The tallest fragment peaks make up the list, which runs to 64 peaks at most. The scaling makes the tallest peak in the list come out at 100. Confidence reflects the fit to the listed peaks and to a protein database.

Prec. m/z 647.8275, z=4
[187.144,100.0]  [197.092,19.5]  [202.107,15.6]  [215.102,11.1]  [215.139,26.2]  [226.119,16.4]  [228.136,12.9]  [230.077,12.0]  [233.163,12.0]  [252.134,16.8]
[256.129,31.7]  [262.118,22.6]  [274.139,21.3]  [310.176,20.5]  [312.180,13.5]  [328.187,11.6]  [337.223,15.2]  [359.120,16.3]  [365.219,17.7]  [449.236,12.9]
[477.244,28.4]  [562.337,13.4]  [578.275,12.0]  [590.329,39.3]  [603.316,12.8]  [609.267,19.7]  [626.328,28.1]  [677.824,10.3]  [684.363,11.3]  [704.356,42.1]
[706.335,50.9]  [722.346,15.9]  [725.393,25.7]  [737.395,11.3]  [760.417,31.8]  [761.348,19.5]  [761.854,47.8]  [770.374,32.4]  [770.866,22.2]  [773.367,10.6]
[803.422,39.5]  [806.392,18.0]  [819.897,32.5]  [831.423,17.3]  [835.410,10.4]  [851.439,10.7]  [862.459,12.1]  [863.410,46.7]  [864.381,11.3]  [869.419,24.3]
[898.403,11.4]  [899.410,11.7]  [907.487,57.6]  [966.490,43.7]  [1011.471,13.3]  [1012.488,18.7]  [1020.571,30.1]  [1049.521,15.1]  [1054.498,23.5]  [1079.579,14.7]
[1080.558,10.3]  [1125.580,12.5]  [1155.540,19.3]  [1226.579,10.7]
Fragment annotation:
312.180,y2 +HR
449.236,y3 +H
609.267,y4 +C[Carbamidomethyl]
722.346,y5 +L
869.419,y6 +F
1054.498,y8 +GQ
1155.540,y9 +T
578.275,y9^2
1226.579,y10 +A
677.824,y12^2 +GA
706.335,y13^2 +G
819.897,y15^2 +VQ
226.119,b3 +[Delta:H(2)C(2)]-AGA
477.244,b6 +PPG
590.329,b7 +L
737.395,b8 +F
851.439,b9 +N
761.854,y14-17^2
562.337,a7
252.134,int(PPG)
365.219,int(PPGL)
626.328,int(PPGLFN)
Proposed peptides:
* [Delta:H(2)C(2)]-AGAPPGLFNVVQGGAATGQFLC[Carbamidomethyl]HHR	0.85
* other	0.15
Calculated monoisotopic mass: 2587.2866 Da
Explained intensity: 33%
Source protein: 4-trimethylaminobutyraldehyde dehydrogenase (Aldh9a1, Q9JLJ2)
Residues: 199-223
Species: Mus musculus
Observed mass: 2587.281 Da

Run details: Source organism: Mus musculus. Experimental condition: strain: C57BL/6; material: jejunum enterocytes. Proteolysis: trypsin. The experiment used HCD for fragmentation.